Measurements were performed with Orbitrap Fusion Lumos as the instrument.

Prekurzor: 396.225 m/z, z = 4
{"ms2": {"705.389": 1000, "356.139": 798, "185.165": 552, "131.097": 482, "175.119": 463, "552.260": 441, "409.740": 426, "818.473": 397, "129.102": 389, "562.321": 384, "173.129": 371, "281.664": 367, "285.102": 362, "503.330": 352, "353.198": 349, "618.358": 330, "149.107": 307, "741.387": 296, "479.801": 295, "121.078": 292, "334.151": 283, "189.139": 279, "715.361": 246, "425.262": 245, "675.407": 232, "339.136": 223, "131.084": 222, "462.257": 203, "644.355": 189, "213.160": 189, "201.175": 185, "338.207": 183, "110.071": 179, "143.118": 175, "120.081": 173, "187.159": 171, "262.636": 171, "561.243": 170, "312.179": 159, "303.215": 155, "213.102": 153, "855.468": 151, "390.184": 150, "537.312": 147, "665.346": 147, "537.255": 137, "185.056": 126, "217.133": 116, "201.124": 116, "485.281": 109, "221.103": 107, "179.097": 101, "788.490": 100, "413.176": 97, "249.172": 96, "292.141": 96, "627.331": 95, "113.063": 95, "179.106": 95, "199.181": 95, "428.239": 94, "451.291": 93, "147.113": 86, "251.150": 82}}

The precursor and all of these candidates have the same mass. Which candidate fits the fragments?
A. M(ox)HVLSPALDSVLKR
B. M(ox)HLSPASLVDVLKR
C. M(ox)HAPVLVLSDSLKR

C, M(ox)HAPVLVLSDSLKR. Matched b and y ions per candidate: 4 for A, 3 for B and 12 for C.

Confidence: almost certain
Matched peaks: y1 (175.119); y2 (303.215); y4 (503.330); y5 (618.358); y6 (705.389); y6²⁺ (353.198); y7 (818.473); y7²⁺ (409.740); b2 (285.102); b3 (356.139); b5 (552.260); b6 (665.346); b2-CH4SO (221.103); b3-CH4SO (292.141); H immonium (110.071)